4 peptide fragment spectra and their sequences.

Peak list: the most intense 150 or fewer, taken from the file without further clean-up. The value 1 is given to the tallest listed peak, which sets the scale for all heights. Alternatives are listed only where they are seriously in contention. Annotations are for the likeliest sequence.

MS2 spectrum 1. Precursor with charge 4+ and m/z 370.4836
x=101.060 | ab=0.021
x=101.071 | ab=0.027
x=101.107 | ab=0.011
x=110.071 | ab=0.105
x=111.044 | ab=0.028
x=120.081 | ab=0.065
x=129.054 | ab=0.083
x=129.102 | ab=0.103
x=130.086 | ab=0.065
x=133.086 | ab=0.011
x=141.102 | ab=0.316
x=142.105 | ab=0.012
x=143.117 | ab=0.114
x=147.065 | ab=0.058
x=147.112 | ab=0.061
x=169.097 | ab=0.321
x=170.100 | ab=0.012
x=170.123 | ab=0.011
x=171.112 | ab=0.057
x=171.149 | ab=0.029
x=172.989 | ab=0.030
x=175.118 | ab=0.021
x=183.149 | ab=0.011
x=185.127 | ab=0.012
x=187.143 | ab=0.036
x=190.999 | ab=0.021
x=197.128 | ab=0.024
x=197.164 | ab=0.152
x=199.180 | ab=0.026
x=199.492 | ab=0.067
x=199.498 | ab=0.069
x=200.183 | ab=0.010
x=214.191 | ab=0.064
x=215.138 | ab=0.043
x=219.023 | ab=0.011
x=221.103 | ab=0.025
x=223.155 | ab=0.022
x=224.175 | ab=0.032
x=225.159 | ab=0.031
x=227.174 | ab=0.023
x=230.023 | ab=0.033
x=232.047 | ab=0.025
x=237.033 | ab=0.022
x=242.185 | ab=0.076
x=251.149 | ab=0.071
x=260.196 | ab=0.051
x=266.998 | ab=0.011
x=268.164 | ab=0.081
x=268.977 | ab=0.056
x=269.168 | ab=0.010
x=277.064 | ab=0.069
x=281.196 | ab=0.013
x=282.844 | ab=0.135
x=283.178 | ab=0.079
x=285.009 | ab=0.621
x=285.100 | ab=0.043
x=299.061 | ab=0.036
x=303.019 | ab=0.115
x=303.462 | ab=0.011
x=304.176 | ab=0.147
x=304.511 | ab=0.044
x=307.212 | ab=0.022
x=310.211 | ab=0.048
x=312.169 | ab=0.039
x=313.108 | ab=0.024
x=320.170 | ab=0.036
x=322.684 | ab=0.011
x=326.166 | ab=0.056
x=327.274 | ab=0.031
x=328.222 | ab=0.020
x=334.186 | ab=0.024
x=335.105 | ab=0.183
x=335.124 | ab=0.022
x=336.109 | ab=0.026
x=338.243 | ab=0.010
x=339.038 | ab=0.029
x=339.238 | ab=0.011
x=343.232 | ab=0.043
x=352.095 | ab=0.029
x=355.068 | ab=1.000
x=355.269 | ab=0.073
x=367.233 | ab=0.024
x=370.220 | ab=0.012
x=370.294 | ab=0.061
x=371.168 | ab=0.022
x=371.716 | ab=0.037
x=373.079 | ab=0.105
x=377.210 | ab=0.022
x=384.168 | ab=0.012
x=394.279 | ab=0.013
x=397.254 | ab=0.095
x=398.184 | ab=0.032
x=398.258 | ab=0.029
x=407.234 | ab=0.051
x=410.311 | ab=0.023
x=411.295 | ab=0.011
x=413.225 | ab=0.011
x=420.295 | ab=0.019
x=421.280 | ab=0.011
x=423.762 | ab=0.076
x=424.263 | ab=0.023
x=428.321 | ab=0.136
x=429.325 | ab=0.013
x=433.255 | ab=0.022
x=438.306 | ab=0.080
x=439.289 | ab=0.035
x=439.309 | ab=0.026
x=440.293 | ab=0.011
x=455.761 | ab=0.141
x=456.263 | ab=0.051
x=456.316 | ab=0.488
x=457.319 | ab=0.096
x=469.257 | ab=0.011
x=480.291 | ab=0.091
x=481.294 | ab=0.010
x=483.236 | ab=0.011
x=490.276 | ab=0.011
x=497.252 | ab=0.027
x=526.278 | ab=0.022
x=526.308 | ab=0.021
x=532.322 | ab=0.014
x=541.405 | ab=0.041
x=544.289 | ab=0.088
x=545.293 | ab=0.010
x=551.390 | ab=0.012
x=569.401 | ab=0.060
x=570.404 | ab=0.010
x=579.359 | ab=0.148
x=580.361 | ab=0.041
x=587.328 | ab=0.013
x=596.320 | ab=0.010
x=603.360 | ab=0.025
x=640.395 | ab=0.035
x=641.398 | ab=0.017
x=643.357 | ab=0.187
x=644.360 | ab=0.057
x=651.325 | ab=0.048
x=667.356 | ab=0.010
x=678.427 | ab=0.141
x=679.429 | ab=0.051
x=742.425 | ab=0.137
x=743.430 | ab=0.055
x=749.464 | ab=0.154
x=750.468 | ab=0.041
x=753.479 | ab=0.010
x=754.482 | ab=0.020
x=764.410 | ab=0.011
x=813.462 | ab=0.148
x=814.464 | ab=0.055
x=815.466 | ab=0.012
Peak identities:
- 147.112: y1 +K
- 260.196: y2 +L
- 397.254: y3 +H
- 544.289: y4 +M(+15.99)
- 643.357: y5 +V
- 742.425: y6 +V
- 813.462: y7 +A
- 407.234: y7²⁺
- 455.761: y8²⁺ +P
- 304.176: y8³⁺
- 242.185: b2 +KL
- 343.232: b3 +T
- 456.316: b4 +L
- 569.401: b5 +L
- 129.102: y1-H2O
- 130.086: y1-NH3
- 480.291: y4-CH4SO
- 526.278: y4-H2O
- 579.359: y5-CH4SO
- 678.427: y6-CH4SO
- 749.464: y7-CH4SO
- 423.762: y8-CH4SO²⁺
- 224.175: b2-H2O
- 225.159: b2-NH3
- 438.306: b4-H2O
- 439.289: b4-NH3
- 551.390: b5-H2O
- 101.107: a1
- 214.191: a2
- 428.321: a4
- 541.405: a5
- 268.164: internal PAV
- 310.211: internal LTL-H2O
- 328.222: internal LTL
- 367.233: internal PAVV
- 384.168: internal VM(+15.99)H
- 398.184: internal M(+15.99)HL
- 483.236: internal VVM(+15.99)H
- 497.252: internal VM(+15.99)HL
- 651.325: internal PAVVM(+15.99)H
- 110.071: Imm-H
- 269.168: internal PAV 13C
- 304.511: y8³⁺ 13C
- 398.258: y3 13C
- 424.263: y8-CH4SO²⁺ 13C
- 429.325: a4 13C
- 439.309: b4-H2O 13C
- 440.293: b4-NH3 13C
- 456.263: y8²⁺ 13C
- 457.319: b4 13C
- 481.294: y4-CH4SO 13C
- 545.293: y4 13C
- 570.404: b5 13C
- 580.361: y5-CH4SO 13C
- 644.360: y5 13C
- 679.429: y6-CH4SO 13C
- 743.430: y6 13C
- 750.468: y7-CH4SO 13C
- 814.464: y7 13C
- 815.466: y7 13C2
Proposed sequence: KLTLLPAVVM(+15.99)HLK, confident

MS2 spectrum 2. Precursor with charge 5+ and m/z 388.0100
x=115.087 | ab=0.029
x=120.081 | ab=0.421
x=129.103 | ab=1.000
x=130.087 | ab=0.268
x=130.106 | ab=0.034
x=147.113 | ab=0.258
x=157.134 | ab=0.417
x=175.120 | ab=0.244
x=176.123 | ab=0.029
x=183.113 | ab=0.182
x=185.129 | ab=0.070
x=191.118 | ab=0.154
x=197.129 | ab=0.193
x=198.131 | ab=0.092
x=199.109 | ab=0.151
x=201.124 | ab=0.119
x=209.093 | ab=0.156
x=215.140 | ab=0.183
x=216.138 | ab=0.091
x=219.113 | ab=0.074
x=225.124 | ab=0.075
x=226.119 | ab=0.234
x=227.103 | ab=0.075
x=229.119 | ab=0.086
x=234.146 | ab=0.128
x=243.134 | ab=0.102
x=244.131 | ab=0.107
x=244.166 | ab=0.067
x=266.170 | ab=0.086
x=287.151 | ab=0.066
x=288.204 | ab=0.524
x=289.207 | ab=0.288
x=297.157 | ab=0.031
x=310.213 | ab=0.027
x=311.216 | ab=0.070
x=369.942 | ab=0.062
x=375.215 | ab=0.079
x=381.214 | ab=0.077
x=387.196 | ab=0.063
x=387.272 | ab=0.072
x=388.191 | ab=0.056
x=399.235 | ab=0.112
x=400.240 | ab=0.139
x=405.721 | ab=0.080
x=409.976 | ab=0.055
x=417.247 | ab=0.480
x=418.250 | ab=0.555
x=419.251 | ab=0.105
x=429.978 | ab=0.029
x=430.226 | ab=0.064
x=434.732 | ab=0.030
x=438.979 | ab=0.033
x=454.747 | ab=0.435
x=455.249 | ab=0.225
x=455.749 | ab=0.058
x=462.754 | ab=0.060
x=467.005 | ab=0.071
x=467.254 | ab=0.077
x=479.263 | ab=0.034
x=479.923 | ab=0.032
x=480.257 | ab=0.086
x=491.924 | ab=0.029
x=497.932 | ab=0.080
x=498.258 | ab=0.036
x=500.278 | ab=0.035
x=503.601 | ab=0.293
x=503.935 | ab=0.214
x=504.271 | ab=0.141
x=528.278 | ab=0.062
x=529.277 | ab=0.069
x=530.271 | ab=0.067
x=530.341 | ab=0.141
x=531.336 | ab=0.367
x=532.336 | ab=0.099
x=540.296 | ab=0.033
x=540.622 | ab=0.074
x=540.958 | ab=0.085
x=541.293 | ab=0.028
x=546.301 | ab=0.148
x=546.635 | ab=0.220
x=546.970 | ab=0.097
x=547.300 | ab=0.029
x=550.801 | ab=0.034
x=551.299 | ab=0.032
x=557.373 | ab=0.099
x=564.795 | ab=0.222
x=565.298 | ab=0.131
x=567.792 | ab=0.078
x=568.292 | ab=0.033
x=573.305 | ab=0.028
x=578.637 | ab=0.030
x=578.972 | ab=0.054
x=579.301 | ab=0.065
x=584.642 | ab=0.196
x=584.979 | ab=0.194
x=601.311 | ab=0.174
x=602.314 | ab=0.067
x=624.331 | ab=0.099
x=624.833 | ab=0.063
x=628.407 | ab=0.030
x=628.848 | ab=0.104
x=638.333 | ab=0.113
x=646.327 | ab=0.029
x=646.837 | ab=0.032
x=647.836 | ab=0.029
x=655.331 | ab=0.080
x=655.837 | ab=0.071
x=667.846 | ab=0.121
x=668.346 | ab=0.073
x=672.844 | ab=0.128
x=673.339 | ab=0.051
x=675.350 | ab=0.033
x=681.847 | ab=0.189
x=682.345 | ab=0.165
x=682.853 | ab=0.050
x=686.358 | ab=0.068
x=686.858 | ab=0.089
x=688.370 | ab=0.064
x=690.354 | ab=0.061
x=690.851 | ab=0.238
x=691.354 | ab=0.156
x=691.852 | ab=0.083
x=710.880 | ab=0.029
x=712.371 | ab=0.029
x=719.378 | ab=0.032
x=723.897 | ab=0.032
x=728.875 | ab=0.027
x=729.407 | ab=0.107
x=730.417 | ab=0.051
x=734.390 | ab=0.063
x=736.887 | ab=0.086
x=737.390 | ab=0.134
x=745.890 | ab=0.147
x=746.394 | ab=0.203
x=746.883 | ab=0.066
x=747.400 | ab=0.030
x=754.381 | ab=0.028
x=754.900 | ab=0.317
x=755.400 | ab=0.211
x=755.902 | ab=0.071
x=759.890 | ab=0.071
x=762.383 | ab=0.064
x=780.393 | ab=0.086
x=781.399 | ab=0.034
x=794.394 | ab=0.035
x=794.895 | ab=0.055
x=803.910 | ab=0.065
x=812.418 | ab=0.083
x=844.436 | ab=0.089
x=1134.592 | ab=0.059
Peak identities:
- 147.113: y1 +K
- 234.146: y2 +S
- 381.214: y3 +F
- 454.747: y7²⁺
- 1134.592: y9 +PE
- 567.792: y9²⁺
- 719.378: y11²⁺ +FR
- 479.923: y11³⁺
- 754.900: y12²⁺ +A
- 503.601: y12³⁺
- 546.301: y13³⁺ +K
- 584.642: y14³⁺ +D
- 185.129: b2 +AL
- 129.103: y1-H2O
- 130.087: y1-NH3
- 745.890: y12-H2O²⁺
- 157.134: a2
- 375.215: internal AFR
- 399.235: internal ELR
- 528.278: internal ELRE
- 530.271: internal FRPE
- 754.381: internal PELREE
- 120.081: Imm-F
- 130.106: y1-H2O 13C
- 455.249: y7²⁺ 13C
- 455.749: y7²⁺ 13C2
- 503.935: y12³⁺ 13C
- 504.271: y12³⁺ 13C2
- 546.635: y13³⁺ 13C
- 546.970: y13³⁺ 13C2
- 547.300: y13³⁺ 13C3
- 568.292: y9²⁺ 13C
- 584.979: y14³⁺ 13C
- 746.394: y12-H2O²⁺ 13C
- 755.400: y12²⁺ 13C
- 755.902: y12²⁺ 13C2
Proposed sequence: ALDKAFRPELREEFSK, probable

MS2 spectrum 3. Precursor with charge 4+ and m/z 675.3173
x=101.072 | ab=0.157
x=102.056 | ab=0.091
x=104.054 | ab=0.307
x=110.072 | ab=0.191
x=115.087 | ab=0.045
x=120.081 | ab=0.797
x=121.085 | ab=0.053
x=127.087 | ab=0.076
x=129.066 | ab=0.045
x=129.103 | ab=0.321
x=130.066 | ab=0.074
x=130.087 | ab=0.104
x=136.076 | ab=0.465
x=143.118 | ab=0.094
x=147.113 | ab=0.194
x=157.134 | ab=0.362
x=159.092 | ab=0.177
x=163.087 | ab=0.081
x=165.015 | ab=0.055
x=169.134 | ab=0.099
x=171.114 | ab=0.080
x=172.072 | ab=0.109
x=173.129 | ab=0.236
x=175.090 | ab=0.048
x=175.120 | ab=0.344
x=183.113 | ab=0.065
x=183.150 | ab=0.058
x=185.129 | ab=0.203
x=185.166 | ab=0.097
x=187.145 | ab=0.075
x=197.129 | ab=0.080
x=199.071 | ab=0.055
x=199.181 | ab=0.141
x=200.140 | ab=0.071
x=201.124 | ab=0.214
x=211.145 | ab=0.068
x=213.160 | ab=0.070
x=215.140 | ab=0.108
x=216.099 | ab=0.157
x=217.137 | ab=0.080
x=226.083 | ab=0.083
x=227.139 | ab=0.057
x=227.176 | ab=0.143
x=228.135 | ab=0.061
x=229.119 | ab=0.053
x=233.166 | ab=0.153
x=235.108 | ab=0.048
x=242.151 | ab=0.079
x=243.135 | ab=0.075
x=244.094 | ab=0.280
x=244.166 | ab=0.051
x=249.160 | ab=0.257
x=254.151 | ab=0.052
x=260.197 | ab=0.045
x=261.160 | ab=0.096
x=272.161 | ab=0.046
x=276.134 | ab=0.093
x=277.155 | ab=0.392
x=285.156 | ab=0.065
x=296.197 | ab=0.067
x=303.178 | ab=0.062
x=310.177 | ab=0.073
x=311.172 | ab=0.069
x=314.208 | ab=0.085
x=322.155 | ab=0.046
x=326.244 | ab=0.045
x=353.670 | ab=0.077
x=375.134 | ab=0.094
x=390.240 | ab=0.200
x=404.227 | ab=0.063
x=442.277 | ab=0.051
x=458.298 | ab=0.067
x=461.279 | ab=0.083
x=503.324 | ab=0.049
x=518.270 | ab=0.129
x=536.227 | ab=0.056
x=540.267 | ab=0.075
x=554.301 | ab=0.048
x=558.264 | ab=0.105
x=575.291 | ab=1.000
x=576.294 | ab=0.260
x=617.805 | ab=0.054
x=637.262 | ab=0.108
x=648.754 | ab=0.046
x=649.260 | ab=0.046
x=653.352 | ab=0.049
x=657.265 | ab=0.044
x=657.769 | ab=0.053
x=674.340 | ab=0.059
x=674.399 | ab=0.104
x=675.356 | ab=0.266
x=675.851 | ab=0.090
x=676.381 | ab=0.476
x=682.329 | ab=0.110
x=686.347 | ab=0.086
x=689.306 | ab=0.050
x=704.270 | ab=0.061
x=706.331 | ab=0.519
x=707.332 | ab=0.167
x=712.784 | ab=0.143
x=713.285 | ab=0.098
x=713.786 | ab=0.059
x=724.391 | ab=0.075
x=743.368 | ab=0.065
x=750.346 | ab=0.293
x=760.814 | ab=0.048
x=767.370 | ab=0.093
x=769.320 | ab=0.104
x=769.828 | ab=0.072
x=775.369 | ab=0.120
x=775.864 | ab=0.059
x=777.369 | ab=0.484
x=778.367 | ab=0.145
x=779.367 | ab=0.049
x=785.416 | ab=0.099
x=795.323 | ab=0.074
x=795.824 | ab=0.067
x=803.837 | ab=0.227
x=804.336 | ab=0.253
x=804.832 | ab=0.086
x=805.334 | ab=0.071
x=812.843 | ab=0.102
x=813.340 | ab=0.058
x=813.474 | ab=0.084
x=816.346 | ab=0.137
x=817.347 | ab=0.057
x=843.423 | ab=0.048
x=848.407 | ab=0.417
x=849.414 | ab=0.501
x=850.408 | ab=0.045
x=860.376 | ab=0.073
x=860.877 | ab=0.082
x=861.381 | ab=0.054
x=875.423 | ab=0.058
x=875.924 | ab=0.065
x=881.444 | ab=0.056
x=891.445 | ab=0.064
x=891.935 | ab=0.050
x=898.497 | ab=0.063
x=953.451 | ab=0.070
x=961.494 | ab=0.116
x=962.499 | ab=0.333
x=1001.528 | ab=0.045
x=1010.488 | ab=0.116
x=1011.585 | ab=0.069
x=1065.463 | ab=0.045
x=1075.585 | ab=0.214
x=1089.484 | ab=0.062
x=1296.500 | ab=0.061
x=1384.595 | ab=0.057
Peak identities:
- 175.120: y1 +R
- 303.178: y2 +Q
- 404.227: y3 +T
- 518.270: y4 +N
- 575.291: y5 +G
- 706.331: y6 +M
- 353.670: y6²⁺
- 777.369: y7 +A
- 848.407: y8 +A
- 961.494: y9 +L
- 244.094: b2 +NE
- 375.134: b3 +M
- 1296.500: b10
- 648.754: b10²⁺
- 712.784: b11²⁺ +Q
- 769.320: b12²⁺ +L
- 812.843: b13²⁺ +S
- 558.264: y5-NH3
- 689.306: y6-NH3
- 226.083: b2-H2O
- 704.270: b11-NH3²⁺
- 760.814: b12-NH3²⁺
- 803.837: b13-H2O²⁺
- 804.336: b13-NH3²⁺
- 860.376: b14-H2O²⁺
- 216.099: a2
- 296.197: internal LSL-H2O
- 314.208: internal LSL
- 101.072: Imm-Q
- 102.056: Imm-E
- 104.054: Imm-M
- 120.081: Imm-F
- 121.085: Imm-F 13C
- 576.294: y5 13C
- 649.260: b10²⁺ 13C
- 707.332: y6 13C
- 713.285: b11²⁺ 13C
- 713.786: b11²⁺ 13C2
- 769.828: b12²⁺ 13C
- 778.367: y7 13C
- 779.367: y7 13C2
- 804.832: b13-NH3²⁺ 13C
- 805.334: b13-NH3²⁺ 13C2
- 813.340: b13²⁺ 13C
- 860.877: b14-H2O²⁺ 13C
- 861.381: b14-H2O²⁺ 13C2
Proposed sequence: NEMNC(+57.02)KEDQFQLSLLAAMGNTQR, confident

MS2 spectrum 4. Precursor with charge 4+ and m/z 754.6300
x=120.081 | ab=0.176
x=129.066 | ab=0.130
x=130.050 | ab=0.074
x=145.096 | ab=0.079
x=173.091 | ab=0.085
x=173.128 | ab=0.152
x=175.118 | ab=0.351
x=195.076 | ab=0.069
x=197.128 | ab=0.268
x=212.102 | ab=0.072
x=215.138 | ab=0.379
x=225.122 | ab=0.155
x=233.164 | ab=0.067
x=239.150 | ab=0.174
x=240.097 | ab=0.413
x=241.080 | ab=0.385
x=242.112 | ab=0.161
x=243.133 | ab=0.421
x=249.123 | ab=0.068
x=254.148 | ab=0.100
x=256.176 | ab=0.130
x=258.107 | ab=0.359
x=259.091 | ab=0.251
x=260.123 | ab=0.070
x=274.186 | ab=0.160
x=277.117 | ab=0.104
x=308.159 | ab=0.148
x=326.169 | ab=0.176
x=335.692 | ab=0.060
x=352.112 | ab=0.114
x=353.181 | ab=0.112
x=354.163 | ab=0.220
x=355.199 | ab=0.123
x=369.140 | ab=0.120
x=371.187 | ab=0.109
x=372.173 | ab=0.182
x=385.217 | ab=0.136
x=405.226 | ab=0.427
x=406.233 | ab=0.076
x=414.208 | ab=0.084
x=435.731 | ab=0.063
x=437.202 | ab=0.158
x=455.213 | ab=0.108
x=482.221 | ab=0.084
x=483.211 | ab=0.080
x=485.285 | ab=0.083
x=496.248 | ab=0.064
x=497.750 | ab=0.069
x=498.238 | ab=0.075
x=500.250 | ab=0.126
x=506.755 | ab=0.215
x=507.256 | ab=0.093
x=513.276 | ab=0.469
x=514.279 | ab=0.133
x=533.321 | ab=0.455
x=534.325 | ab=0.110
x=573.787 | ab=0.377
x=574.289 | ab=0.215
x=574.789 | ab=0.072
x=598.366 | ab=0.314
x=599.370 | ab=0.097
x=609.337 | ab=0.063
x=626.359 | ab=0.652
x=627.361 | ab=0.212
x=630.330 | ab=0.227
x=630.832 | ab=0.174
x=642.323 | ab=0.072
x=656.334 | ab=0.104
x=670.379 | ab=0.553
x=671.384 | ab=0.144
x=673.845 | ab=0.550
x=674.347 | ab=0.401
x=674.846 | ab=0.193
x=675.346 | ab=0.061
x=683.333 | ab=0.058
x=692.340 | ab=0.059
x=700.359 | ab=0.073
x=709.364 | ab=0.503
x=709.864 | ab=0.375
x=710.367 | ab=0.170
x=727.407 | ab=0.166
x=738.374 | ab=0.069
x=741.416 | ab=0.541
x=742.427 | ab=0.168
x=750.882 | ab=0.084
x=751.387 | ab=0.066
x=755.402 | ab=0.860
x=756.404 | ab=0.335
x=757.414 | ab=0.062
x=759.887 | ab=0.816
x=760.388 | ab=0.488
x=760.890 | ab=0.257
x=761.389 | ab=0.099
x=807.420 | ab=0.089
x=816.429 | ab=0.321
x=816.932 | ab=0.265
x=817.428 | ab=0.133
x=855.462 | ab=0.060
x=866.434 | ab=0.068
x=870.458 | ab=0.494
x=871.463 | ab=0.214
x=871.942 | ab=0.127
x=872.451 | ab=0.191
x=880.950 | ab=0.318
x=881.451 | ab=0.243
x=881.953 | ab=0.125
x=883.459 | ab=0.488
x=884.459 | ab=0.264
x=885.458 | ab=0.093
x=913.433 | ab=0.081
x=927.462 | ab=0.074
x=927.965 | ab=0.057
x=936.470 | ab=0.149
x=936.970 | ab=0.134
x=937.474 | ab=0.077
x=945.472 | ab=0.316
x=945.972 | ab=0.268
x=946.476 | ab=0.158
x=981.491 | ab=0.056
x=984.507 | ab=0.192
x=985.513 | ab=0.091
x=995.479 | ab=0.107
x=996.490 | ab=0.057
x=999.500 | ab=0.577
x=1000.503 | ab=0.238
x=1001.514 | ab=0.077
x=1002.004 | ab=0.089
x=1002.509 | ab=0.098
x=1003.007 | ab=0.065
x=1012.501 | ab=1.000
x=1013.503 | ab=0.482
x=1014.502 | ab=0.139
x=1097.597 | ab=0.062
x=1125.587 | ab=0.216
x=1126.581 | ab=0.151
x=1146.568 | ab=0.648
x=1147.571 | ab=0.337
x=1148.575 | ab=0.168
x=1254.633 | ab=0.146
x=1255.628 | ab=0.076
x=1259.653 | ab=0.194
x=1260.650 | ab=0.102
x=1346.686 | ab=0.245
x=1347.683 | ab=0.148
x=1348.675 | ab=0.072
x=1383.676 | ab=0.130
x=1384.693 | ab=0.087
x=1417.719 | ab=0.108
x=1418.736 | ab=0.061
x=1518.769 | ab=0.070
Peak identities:
- 175.118: y1 +R
- 274.186: y2 +V
- 405.226: y3 +M
- 533.321: y4 +K
- 670.379: y5 +H
- 335.692: y5²⁺
- 741.416: y6 +A
- 870.458: y7 +E
- 435.731: y7²⁺
- 999.500: y8 +E
- 500.250: y8²⁺
- 1146.568: y9 +F
- 573.787: y9²⁺
- 1259.653: y10 +L
- 630.330: y10²⁺
- 1346.686: y11 +S
- 673.845: y11²⁺
- 1417.719: y12 +A
- 709.364: y12²⁺
- 1518.769: y13 +T
- 759.887: y13²⁺
- 816.429: y14²⁺ +L
- 880.950: y15²⁺ +E
- 945.472: y16²⁺ +E
- 1002.004: y17²⁺ +L
- 256.176: b2 +VR
- 385.217: b3 +E
- 513.276: b4 +Q
- 626.359: b5 +L
- 883.459: b7 +EQ
- 1012.501: b8 +E
- 506.755: b8²⁺
- 1125.587: b9 +L
- 1254.633: b10 +E
- 1383.676: b11 +E
- 692.340: b11²⁺
- 981.491: y8-H2O
- 700.359: y12-H2O²⁺
- 750.882: y13-H2O²⁺
- 807.420: y14-H2O²⁺
- 871.942: y15-H2O²⁺
- 936.470: y16-H2O²⁺
- 239.150: b2-NH3
- 120.081: b2-NH3²⁺
- 496.248: b4-NH3
- 609.337: b5-NH3
- 738.374: b6-NH3
- 866.434: b7-NH3
- 995.479: b8-NH3
- 497.750: b8-H2O²⁺
- 498.238: b8-NH3²⁺
- 683.333: b11-H2O²⁺
- 598.366: a5
- 855.462: a7
- 984.507: a8
- 1097.597: a9
- 145.096: internal TA-CO
- 173.091: internal TA
- 197.128: internal LT-H2O
- 215.138: internal LT
- 225.122: internal LE-H2O
- 240.097: internal EQ-H2O
- 241.080: internal EE-H2O
- 242.112: internal TAS-H2O
- 243.133: internal LE
- 249.123: internal FE-CO
- 258.107: internal EQ
- 259.091: internal EE
- 260.123: internal TAS
- 277.117: internal FE
- 354.163: internal ELE-H2O
- 372.173: internal ELE
- 414.208: internal REQ
- 406.233: y3 13C
- 507.256: b8²⁺ 13C
- 514.279: b4 13C
- 534.325: y4 13C
- 574.289: y9²⁺ 13C
- 574.789: y9²⁺ 13C2
- 599.370: a5 13C
- 627.361: b5 13C
- 630.832: y10²⁺ 13C
- 671.384: y5 13C
- 674.347: y11²⁺ 13C
- 674.846: y11²⁺ 13C2
- 675.346: y11²⁺ 13C3
- 709.864: y12²⁺ 13C
- 710.367: y12²⁺ 13C2
- 751.387: y13-H2O²⁺ 13C
- 760.388: y13²⁺ 13C
- 760.890: y13²⁺ 13C2
- 761.389: y13²⁺ 13C3
- 816.932: y14²⁺ 13C
- 817.428: y14²⁺ 13C2
- 871.463: y7 13C
- 872.451: y15-H2O²⁺ 13C
- 881.451: y15²⁺ 13C
- 881.953: y15²⁺ 13C2
- 884.459: b7 13C
- 885.458: b7 13C2
- 936.970: y16-H2O²⁺ 13C
- 937.474: y16-H2O²⁺ 13C2
- 945.972: y16²⁺ 13C
- 946.476: y16²⁺ 13C2
- 985.513: a8 13C
- 996.490: b8-NH3 13C
- 1000.503: y8 13C
- 1001.514: y8 13C2
- 1002.509: y17²⁺ 13C
- 1003.007: y17²⁺ 13C2
- 1013.503: b8 13C
- 1014.502: b8 13C2
- 1126.581: b9 13C
- 1147.571: y9 13C
- 1148.575: y9 13C2
- 1255.628: b10 13C
- 1260.650: y10 13C
- 1347.683: y11 13C
- 1348.675: y11 13C2
Proposed sequence: VREQLEQELEELTASLFEEAHKMVR isolated at M+1, probable

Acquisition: Organism of origin: Homo sapiens. The protein sample was treated with trypsin for digestion. Which fragmentation method? HCD.